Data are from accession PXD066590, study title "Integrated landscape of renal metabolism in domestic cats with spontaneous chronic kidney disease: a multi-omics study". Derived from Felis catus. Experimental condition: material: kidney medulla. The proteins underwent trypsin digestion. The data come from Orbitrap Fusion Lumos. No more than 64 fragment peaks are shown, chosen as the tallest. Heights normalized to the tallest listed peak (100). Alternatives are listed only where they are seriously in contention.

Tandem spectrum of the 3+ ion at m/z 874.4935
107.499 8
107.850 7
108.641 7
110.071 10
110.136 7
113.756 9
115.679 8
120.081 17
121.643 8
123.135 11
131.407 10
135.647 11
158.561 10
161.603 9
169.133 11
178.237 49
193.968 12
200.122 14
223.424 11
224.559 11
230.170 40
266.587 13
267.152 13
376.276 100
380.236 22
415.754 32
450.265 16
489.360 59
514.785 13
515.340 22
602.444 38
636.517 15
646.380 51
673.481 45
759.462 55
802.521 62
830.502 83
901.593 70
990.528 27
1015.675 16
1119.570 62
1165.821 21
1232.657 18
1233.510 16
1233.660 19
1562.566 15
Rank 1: (+229.16)-TALMLAC(+57.02)EISSSNIVEALIK(+229.16), very strong, 99%
PTMs: a TMT 6/10/11-plex tag on the N-terminus, carbamidomethylation on C7 and a TMT 6/10/11-plex tag on K20 | Formula: C109[13C]8H203N25[15N]2O35S2 | Theoretical neutral mass: 2620.4585 Da | Backbone bonds with an ion: 13 of 19 | Protein: Retinoic acid induced 14 (RAI14, A0ABI7Y6W0) | Protein's organism: Felis catus | Order not fixed by the main ion series: T1-L3, S10-I14
Peak annotations: 376.276 [y1], 830.502 [b6], 901.593 [y6], 1119.570 [b8], 802.521 [y5], 489.360 [y2], 759.462 [b5], 646.380 [b4], 673.481 [y4], 230.170 [tag ion], 602.444 [y3], 990.528 [b7], 515.340 [b3], 1233.660 [b9 iso1], 1232.657 [b9]